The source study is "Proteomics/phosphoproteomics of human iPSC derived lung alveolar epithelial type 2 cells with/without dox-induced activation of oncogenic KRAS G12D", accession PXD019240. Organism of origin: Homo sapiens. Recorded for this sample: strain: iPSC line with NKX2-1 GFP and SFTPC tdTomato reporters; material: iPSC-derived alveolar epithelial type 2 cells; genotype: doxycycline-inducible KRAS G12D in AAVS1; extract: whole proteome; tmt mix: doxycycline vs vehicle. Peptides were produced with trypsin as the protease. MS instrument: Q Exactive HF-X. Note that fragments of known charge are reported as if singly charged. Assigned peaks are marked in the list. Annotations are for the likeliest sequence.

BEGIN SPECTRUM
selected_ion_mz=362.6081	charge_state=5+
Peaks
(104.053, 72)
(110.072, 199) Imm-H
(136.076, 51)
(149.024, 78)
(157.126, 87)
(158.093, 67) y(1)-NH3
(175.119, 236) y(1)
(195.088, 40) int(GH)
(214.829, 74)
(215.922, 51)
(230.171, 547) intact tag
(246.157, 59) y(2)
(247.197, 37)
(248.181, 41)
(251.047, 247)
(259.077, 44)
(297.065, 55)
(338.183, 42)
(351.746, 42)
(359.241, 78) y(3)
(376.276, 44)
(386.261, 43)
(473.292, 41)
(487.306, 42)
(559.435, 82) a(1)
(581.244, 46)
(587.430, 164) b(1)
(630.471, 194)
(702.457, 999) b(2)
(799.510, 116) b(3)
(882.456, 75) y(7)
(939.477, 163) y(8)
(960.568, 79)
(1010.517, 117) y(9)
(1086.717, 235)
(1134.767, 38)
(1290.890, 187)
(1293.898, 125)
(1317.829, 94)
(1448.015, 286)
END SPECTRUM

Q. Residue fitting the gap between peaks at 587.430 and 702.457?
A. Subtraction gives 115.027, which matches the residue mass of aspartate (D) (115.027).

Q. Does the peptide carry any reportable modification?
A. Yes, the following: a TMT 6/10/11-plex tag on the N-terminus and a TMT 6/10/11-plex tag on K1.

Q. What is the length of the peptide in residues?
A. 12 amino acid residues.

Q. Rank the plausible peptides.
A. [TMT6plex]-K[TMT6plex]DPAGHRDDLAR, probability 99%

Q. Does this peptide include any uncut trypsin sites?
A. The number of missed sites is 2: after K1 and R7.

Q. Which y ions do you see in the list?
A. y1, y2, y3, y7, y8 and y9.